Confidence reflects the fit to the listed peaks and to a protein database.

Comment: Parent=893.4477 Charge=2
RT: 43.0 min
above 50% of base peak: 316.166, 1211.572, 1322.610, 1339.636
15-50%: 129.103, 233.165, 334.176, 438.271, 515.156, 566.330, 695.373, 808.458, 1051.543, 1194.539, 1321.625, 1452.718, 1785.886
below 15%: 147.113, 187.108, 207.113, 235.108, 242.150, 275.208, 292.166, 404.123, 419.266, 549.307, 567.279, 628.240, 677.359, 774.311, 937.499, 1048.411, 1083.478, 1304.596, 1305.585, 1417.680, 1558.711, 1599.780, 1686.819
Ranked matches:
- VSFIQC(+57.02)NEIEQYKK: 99%
Chemical formula: C79H124N20O25S; Mass error: +2.3 ppm; Share of listed intensity explained: 85%; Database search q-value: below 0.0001; Neutral mass: 1784.881 Da
Labelled peaks: 129.10 -> y1-18 | 147.11 -> y1 | 187.11 -> b2 | 207.11 -> int(SF-28) | 235.11 -> int(SF) | 242.15 -> int(IQ) | 275.21 -> y2 | 292.17 -> int(YK) | 316.17 -> b3-18 | 334.18 -> b3 | 404.12 -> int(C(+57.02)NE) | 438.27 -> y3 | 549.31 -> y4-17 | 566.33 -> y4 | 677.36 -> y5-18 | 695.37 -> y5 | 808.46 -> y6 | 937.50 -> y7 | 1051.54 -> y8 | 1194.54 -> y9-17 | 1211.57 -> y9 | 1321.63 -> y10-18 | 1322.61 -> y10-17 | 1339.64 -> y10 | 1452.72 -> y11 | 1599.78 -> y12 | 1686.82 -> y13 | 1785.89 -> parent

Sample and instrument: Sample conditions: organism: Treponema phagedenis; material: cell pellet. Cleavage enzyme: trypsin. Spectrometer: Q Exactive.